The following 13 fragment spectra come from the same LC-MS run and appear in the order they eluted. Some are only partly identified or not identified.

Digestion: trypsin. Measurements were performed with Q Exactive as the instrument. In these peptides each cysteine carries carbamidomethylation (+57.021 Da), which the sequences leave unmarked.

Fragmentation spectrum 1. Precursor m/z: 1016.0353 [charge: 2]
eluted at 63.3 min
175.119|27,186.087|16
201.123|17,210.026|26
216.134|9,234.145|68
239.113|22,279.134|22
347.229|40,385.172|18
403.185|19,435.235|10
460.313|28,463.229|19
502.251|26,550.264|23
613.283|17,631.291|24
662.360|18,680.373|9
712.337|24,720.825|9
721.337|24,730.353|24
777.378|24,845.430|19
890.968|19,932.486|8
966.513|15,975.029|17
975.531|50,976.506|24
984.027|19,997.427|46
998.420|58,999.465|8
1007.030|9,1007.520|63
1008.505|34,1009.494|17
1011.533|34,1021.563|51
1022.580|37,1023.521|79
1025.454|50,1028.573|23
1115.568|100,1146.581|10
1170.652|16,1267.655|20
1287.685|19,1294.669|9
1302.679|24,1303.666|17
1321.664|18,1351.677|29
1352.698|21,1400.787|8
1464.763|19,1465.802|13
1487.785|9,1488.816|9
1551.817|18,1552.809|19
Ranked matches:
#1 QITHSLGGGTGSGM[Oxidation]GTLLISK: 90%
Fragment annotation:
234.15  y2
347.23  y3
460.31  y4
1294.67  y14
1351.68  y15
1464.76  y16
1551.82  y17
680.37  b6
216.13  y2-H2O
1287.69  y15-CH4SO
463.23  b4-NH3
550.26  b5-NH3
662.36  b6-H2O
720.83  b16-H2O++
984.03  precursor-CH4SO++
1007.03  precursor-H2O++
1007.52  precursor-NH3++
1552.81  y17 13C

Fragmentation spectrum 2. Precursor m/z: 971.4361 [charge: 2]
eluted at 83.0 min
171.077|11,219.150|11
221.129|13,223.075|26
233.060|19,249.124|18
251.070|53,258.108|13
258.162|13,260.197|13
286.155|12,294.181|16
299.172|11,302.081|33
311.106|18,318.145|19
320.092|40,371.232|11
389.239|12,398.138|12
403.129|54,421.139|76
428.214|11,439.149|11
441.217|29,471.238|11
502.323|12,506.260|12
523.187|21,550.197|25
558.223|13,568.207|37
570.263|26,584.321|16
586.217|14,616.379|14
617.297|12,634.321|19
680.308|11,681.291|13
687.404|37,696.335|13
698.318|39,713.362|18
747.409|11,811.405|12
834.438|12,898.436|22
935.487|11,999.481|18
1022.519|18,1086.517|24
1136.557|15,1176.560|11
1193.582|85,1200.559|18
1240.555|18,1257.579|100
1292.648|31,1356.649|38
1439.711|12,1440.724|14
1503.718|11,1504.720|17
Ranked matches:
#1 M[Dioxidation]SSTFVGNSTSIQEM[Oxidation]FK: 90%
Fragment annotation:
294.18  y2
441.22  y3
570.26  y4
698.32  y5
811.41  y6
898.44  y7
999.48  y8
1086.52  y9
1200.56  y10
1257.58  y11
1356.65  y12
1503.72  y13
251.07  b2
439.15  b4
586.22  b5
506.26  y4-CH4SO
634.32  y5-CH4SO
680.31  y5-H2O
681.29  y5-NH3
747.41  y6-CH4SO
834.44  y7-CH4SO
935.49  y8-CH4SO
1022.52  y9-CH4SO
1136.56  y10-CH4SO
1193.58  y11-CH4SO
1240.56  y11-NH3
1292.65  y12-CH4SO
1439.71  y13-CH4SO
233.06  b2-H2O
320.09  b3-H2O
421.14  b4-H2O
568.21  b5-H2O
223.08  a2
558.22  a5
221.13  internal TF-CO
249.12  internal TF
258.11  internal QE
1440.72  y13-CH4SO 13C
1504.72  y13 13C

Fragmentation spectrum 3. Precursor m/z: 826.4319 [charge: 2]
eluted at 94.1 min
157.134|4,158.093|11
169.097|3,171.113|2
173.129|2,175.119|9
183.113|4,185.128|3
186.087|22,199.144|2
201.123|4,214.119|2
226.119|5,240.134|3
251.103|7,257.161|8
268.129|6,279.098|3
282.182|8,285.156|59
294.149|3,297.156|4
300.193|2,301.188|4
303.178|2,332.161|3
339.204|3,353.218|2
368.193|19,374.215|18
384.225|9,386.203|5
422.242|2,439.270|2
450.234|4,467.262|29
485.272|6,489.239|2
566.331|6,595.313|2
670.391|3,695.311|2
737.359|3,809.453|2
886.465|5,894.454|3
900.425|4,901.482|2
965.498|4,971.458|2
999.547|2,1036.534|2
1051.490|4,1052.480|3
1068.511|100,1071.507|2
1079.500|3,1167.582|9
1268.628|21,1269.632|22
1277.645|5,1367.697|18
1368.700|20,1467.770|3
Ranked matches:
#1 NAVVTVPAYFTDAQR: 75%
Fragment annotation:
175.12  y1
303.18  y2
374.22  y3
489.24  y4
737.36  y6
900.43  y7
971.46  y8
1068.51  y9
1167.58  y10
1268.63  y11
1367.70  y12
186.09  b2
285.16  b3
384.23  b4
485.27  b5
1051.49  y9-NH3
268.13  b3-NH3
467.26  b5-H2O
566.33  b6-H2O
158.09  a2
257.16  a3
169.10  internal PA
171.11  internal AV
173.13  internal VT-CO
183.11  internal VT-H2O
199.14  internal VV
201.12  internal VT
282.18  internal VVT-H2O
300.19  internal VVT
332.16  internal PAY
1269.63  y11 13C
1368.70  y12 13C

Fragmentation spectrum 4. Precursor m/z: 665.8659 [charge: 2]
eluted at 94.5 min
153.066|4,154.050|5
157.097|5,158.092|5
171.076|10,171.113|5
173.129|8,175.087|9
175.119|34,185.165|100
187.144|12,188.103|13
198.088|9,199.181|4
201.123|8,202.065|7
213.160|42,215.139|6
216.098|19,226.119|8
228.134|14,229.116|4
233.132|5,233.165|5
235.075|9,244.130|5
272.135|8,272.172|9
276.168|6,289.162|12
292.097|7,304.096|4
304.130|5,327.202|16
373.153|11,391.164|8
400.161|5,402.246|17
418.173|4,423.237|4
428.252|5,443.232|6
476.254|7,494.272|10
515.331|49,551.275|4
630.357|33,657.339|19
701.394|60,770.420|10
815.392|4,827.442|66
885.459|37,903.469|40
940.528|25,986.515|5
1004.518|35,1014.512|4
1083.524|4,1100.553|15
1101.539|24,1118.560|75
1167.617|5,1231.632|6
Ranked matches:
#1 VINTW[Oxidation]ADILNR: 90%
Fragment annotation:
175.12  y1
289.16  y2
402.25  y3
515.33  y4
630.36  y5
701.39  y6
903.47  y7
1004.52  y8
1118.56  y9
213.16  b2
327.20  b3
428.25  b4
158.09  y1-NH3
272.14  y2-NH3
885.46  y7-H2O
443.23  y7-H2O++
986.52  y8-H2O
1100.55  y9-H2O
1101.54  y9-NH3
551.28  y9-NH3++
185.17  a2
188.10  internal NT-CO
198.09  internal NT-H2O
216.10  internal NT
228.13  internal IN
304.13  internal TW[Oxidation]
400.16  internal NTW[Oxidation]-H2O
418.17  internal NTW[Oxidation]

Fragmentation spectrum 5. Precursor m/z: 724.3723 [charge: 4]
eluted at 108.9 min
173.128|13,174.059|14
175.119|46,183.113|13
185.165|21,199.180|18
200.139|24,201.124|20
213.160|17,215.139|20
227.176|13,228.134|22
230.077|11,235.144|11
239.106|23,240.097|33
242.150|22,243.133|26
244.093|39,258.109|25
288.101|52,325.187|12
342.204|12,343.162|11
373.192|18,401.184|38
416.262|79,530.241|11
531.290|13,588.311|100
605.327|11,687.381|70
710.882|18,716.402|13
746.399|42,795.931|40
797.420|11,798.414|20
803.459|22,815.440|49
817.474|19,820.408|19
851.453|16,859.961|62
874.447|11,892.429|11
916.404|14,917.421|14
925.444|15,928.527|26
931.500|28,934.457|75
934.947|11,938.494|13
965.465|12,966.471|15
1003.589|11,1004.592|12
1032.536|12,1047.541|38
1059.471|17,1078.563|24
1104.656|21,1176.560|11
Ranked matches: no peptide assigned

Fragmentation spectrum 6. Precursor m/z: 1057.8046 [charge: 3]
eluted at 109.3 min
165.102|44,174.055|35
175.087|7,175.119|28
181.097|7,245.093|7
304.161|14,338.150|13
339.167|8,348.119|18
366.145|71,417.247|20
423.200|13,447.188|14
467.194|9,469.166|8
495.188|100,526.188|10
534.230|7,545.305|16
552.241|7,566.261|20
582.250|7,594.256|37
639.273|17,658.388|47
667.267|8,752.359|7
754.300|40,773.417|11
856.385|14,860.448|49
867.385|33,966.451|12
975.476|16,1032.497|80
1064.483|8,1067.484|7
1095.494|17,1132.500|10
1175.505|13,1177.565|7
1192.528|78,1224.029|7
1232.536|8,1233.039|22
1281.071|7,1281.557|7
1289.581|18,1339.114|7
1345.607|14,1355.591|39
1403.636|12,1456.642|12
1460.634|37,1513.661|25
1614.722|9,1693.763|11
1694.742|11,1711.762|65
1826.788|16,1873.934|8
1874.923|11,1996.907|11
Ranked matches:
#1 FW[Dioxidation]EVISDEHGIDPTGTYCGDSDLQLER: 90%
Fragment annotation:
175.12  y1
304.16  y2
417.25  y3
545.31  y4
658.39  y5
773.42  y6
860.45  y7
975.48  y8
1032.50  y9
1192.53  y10
1355.59  y11
1456.64  y12
1513.66  y13
1614.72  y14
1711.76  y15
856.39  y15++
1826.79  y16
1996.91  y18
1067.48  y19++
1233.04  y22++
1289.58  y23++
1339.11  y24++
1403.64  y25++
366.15  b2
495.19  b3
594.26  b4
1175.51  b9
1345.61  b11
1460.63  b12
1693.76  y15-H2O
1694.74  y15-NH3
1224.03  y22-H2O++
1281.07  y23-NH3++
338.15  a2
467.19  a3
566.26  a4
348.12  internal W[Dioxidation]E
423.20  internal HGID
447.19  internal W[Dioxidation]EV
469.17  internal SDEH

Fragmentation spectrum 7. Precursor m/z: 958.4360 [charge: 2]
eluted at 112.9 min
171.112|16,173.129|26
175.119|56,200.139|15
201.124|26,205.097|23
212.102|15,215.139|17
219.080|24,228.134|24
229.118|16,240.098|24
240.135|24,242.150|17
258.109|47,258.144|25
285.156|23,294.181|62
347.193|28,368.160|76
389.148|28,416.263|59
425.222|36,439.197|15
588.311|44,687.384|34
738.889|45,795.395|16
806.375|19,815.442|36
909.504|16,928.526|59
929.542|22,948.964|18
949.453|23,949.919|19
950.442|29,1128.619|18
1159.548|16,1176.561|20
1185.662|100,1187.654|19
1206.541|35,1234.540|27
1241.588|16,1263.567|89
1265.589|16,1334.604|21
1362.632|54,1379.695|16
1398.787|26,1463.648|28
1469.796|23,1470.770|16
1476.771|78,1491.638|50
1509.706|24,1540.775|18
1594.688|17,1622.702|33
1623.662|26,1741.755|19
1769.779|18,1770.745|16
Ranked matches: not identified

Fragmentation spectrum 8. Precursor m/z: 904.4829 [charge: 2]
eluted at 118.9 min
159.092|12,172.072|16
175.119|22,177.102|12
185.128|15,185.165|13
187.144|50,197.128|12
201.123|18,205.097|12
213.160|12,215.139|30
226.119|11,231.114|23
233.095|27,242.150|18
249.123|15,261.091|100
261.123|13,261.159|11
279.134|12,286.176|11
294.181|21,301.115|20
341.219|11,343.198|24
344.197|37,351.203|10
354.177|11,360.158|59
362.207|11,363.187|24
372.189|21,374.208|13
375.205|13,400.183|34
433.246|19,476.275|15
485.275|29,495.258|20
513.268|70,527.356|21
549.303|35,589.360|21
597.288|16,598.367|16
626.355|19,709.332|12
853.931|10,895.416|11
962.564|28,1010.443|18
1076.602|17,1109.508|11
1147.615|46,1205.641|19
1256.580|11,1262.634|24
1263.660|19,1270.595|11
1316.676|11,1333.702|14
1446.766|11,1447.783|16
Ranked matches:
#1 MEVLQENPYILITDK isolated at M+2: 99%
Fragment annotation:
363.19  y3
476.28  y4
589.36  y5
962.56  y8
1076.60  y9
1205.64  y10
1333.70  y11
1446.77  y12
261.09  b2
360.16  b3
1316.68  y11-NH3
233.10  a2
341.22  internal VLQ
374.21  internal PYI

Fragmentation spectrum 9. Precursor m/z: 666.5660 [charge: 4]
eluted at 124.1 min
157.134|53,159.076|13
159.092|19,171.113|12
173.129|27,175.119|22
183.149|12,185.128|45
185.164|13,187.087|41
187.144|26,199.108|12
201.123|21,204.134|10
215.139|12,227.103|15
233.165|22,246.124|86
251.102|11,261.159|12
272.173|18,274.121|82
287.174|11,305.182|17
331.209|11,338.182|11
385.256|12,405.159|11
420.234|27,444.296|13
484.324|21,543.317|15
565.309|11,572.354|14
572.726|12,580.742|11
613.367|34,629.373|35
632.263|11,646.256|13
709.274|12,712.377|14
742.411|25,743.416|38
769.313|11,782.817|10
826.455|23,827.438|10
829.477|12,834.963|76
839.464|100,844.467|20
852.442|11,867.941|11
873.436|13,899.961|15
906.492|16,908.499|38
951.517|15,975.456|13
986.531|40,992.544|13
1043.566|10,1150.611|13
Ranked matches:
#1 SWMAAQDQPHENFIFPEEVLPR, carrying a sodium ion in place of a proton (+21.982 Da) at an undetermined site: 90%
Fragment annotation:
175.12  y1
272.17  y2
385.26  y3
484.32  y4
613.37  y5
742.41  y6
839.46  y7
420.23  y7++
986.53  y8
873.44  y14++
274.12  b2
405.16  b3
782.82  b13++
246.12  a2
159.09  imm(W)

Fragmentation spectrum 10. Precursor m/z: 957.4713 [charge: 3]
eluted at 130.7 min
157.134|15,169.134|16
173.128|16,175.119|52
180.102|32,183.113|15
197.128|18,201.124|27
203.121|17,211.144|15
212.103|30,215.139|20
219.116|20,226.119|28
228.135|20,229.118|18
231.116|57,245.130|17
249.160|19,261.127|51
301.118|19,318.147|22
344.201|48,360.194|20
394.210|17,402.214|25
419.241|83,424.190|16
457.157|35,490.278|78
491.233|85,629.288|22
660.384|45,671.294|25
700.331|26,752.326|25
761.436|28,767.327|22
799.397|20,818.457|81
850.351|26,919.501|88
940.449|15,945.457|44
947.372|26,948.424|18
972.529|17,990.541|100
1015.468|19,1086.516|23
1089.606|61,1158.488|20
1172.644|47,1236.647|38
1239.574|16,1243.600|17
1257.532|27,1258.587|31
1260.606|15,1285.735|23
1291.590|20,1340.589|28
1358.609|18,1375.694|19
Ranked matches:
#1 VMLMPEDDPNMTYIMVATGTGIAPFR: 90%
Fragment annotation:
175.12  y1
419.24  y3
490.28  y4
660.38  y6
761.44  y7
818.46  y8
919.50  y9
990.54  y10
1089.61  y11
231.12  b2
344.20  b3
402.21  y3-NH3
972.53  y10-H2O
203.12  a2
457.16  internal PEDD

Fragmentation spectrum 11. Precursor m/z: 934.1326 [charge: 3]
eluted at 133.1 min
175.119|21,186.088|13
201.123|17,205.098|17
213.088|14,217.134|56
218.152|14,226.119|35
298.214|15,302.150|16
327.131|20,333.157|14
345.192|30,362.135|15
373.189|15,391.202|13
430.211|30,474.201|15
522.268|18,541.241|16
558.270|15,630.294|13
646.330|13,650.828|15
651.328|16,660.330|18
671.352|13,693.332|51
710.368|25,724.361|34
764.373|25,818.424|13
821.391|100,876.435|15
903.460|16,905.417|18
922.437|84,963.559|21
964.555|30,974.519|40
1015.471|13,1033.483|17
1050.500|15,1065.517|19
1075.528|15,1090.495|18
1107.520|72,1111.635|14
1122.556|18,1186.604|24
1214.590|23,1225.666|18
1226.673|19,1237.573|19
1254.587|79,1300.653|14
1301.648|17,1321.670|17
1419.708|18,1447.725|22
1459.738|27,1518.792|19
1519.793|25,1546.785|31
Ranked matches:
#1 AGPFGQLFRPDNFVFGQTGAGNNW[Trp->Kynurenin]AK: 90%
Fragment annotation:
218.15  y2
522.27  y4
693.33  y6
764.37  y7
821.39  y8
922.44  y9
1050.50  y10
1107.52  y11
1254.59  y12
1065.52  y19++
1214.59  y22++
226.12  b3
373.19  b4
430.21  b5
558.27  b6
671.35  b7
818.42  b8
974.52  b9
1186.60  b11
1300.65  b12
650.83  b12++
1447.73  b13
724.36  b13++
1546.79  b14
201.12  y2-NH3
391.20  y3-NH3
905.42  y9-NH3
1033.48  y10-NH3
1090.50  y11-NH3
1237.57  y12-NH3
541.24  b6-NH3
345.19  a4
1518.79  a14
186.09  internal GQ
205.10  internal FG
213.09  internal PD
302.15  internal GPF
327.13  internal PDN
333.16  internal FGQ
474.20  internal PDNF
651.33  b12++ 13C
1301.65  b12 13C
1519.79  a14 13C

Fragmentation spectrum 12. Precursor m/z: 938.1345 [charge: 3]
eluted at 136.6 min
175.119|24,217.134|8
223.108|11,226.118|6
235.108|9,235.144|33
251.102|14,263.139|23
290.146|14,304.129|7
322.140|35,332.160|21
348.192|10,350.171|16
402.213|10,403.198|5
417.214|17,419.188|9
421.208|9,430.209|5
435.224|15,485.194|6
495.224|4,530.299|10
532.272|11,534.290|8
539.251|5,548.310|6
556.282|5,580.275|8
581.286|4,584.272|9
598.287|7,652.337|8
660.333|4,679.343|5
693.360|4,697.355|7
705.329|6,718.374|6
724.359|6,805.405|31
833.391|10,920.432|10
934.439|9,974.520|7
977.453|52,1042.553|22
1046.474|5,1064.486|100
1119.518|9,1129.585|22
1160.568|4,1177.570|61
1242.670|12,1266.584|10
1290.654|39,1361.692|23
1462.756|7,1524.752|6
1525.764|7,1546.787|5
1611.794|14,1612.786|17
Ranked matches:
#1 AGPFGQLFRPDNFVFGQTGAGNNW[Oxidation]AK: 35%
Fragment annotation:
705.33  y6
833.39  y8
934.44  y9
1119.52  y11
1266.58  y12
226.12  b3
430.21  b5
974.52  b9
724.36  b13++
1546.79  b14
402.21  y3-H2O
403.20  y3-NH3

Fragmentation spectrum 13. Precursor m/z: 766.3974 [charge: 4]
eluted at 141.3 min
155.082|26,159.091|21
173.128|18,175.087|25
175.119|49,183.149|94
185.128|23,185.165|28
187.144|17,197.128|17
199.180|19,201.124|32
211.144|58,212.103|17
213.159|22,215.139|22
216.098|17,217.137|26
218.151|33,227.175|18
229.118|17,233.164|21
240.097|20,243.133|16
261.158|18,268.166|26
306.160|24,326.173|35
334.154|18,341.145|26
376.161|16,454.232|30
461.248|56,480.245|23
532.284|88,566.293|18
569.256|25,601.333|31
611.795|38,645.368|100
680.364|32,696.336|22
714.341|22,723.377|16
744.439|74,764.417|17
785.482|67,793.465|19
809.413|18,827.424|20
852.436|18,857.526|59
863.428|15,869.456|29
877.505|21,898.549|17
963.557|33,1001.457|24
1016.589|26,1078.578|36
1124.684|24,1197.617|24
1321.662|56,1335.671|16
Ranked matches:
#1 EQTLNQILTEM[Oxidation]DGFEGNPGIIVIAATNR isolated at M+2: 65%
#2 EQTLNQILTEMDGFEGNP[Oxidation]GIIVIAATNR isolated at M+2: 20%
Same sequence; the site is what is uncertain.
Fragment annotation (top candidate):
175.12  y1
461.25  y4
532.28  y5
645.37  y6
744.44  y7
857.53  y8
1124.68  y11
714.34  b6
827.42  b7
240.10  b2-H2O
341.15  b3-H2O
454.23  b4-H2O
569.26  b5-NH3
696.34  b6-H2O
809.41  b7-H2O
268.17  internal PGI